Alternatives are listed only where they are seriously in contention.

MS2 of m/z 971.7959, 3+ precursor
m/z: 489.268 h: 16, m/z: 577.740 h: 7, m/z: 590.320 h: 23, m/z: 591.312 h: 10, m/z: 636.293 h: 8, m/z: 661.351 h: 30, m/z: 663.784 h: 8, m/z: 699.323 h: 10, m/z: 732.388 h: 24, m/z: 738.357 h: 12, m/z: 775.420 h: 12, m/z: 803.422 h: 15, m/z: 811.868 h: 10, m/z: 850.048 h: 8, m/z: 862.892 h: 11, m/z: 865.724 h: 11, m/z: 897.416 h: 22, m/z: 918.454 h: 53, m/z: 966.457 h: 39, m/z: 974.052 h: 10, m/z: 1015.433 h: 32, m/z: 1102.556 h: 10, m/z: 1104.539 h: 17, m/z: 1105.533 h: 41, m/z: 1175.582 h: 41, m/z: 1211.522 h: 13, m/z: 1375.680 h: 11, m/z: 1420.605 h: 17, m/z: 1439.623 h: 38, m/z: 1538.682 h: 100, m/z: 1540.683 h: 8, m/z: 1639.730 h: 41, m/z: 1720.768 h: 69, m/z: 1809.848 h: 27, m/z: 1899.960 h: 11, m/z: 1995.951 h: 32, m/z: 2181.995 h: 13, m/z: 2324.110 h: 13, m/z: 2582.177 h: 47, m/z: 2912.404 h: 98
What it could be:
1. PNFPENNSDPVNNVTVAWDAAATNEVK	near certain
Elemental formula: C126H189N35O45 | Precursor mass error: +2.8 ppm | Share of listed intensity explained: 56% | Cleavages seen: 13 of 26 | From protein: RagB/SusD domain protein (Fjoh_4558, A5FB66) | Position in protein: 408-434 | Protein's organism: Flavobacterium johnsoniae | Cleavage: one end was not made by the enzyme
Interpreted peaks: 489.268 is y_4; 590.320 is y_5; 661.351 is y_6; 699.323 is b_6; 732.388 is y_7; 803.422 is y_8; 918.454 is y_9; 1104.539 is y_10; 1175.582 is y_11; 1211.522 is b_11; 1375.680 is y_13; 1439.623 is b_13; 1538.682 is b_14; 1639.730 is b_15; 1720.768 is b_16-H2O; 1809.848 is b_17; 1995.951 is b_18; 2181.995 is b_20

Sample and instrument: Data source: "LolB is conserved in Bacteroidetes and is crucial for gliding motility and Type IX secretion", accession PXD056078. The sample was obtained from Flavobacterium johnsoniae. Proteins were digested with trypsin. Spectra were acquired on timsTOF Pro.